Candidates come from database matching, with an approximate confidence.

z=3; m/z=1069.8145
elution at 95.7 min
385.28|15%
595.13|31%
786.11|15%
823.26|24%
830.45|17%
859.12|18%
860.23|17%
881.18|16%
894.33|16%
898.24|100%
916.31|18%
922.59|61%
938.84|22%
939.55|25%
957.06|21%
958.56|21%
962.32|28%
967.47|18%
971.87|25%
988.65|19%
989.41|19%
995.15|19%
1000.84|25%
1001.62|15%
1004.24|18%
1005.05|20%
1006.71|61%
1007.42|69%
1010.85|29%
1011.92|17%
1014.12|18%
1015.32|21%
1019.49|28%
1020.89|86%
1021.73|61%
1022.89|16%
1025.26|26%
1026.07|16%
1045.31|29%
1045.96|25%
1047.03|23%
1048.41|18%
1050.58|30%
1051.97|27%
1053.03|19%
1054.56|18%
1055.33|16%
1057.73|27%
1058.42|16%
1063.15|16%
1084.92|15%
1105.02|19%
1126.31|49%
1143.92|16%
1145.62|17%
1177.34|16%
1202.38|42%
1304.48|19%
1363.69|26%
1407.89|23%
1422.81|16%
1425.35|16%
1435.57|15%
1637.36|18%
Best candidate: [TMT6plex]-YSDVEVPASVTGHSFASDGDSGTC[Carbamidomethyl]S[Phospho]PLR
Reliability: medium, 75%
Other contenders: [TMT6plex]-YSDVEVPASVTGHSFASDGDSGT[Phospho]C[Carbamidomethyl]SPLR - very low, 10%; [TMT6plex]-YSDVEVPASVTGHSFASDGDS[Phospho]GTC[Carbamidomethyl]SPLR - very low, 5%
Source protein: Alpha-adducin (Add1, Q9QYC0)
Position in protein: 407-434
Neutral mass: 3206.422 Da
Ion assignments, assuming the first: y3 +PLR = 385.28, y17^2 = 916.31, y27^2 = 1407.89, b3 +[TMT6plex]-YSD = 595.13, b5 +VE = 823.26, b6 +V = 922.59, b7 +P = 1019.49, b9 +AS = 1177.34, b16^2 = 938.84, b20^2 = 1126.31, y13-H3PO4 = 1304.48, y20-H2O^2 = 1050.58, y21-H3PO4^2 = 1045.96, b15-H2O^2 or a6 = 894.33, y22^2 or y23-H3PO4^2 = 1143.92

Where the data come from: Organism of origin: Mus musculus. Recorded for this sample: strain: Collaborative Cross strains (mixed in multiplex); material: liver; treatment: fasted 6 hours; extract: Fe-NTA phosphopeptide enrichment; multiplexed samples: male and female mice of 58 Collaborative Cross strains plus pooled reference. The enzyme used for digestion was trypsin. Spectra were acquired by CID fragmentation. MS2 resolution: low (0.5 m/z tolerance).